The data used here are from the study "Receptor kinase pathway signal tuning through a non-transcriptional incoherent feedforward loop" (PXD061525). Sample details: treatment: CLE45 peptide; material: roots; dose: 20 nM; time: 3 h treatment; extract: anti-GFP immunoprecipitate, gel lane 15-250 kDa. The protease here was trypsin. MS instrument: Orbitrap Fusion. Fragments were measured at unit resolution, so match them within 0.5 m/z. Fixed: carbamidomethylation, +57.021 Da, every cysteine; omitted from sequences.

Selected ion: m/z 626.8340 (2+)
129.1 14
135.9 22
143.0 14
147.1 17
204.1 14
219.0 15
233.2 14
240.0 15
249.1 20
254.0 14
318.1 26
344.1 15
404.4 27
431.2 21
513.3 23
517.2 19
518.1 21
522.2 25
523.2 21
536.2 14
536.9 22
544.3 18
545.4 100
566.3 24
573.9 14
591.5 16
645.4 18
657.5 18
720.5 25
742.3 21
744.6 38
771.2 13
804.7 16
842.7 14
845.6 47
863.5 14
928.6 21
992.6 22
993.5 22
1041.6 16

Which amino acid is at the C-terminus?
That is lysine (K).

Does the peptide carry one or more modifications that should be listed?
Yes, it has oxidation on M3.

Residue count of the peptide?
A total of 11 residues.

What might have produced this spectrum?
YPM(ox)TSLILNGK (0.99)

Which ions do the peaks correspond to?
* 147.1 = y1+
* 204.1 = y2+
* 318.1 = y3+
* 431.2 = y4+
* 544.3 = y5+
* 657.5 = y6+
* 744.6 = y7+
* 845.6 = y8+
* 992.6 = y9+
* 545.4 = y10++
* 129.1 = y1-H2O+
* 233.2 = a2+

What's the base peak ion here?
Peak m/z 545.4 -> y10++: the last 10 residues (PMTSLILNGK), charge 2+.

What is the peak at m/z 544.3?
m/z: 544.3 | Ion: y5+ | Description: the last 5 residues (ILNGK), charge 1+

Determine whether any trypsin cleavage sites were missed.
None.

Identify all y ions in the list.
y1, y2, y3, y4, y5, y6, y7, y8, y9 and y10.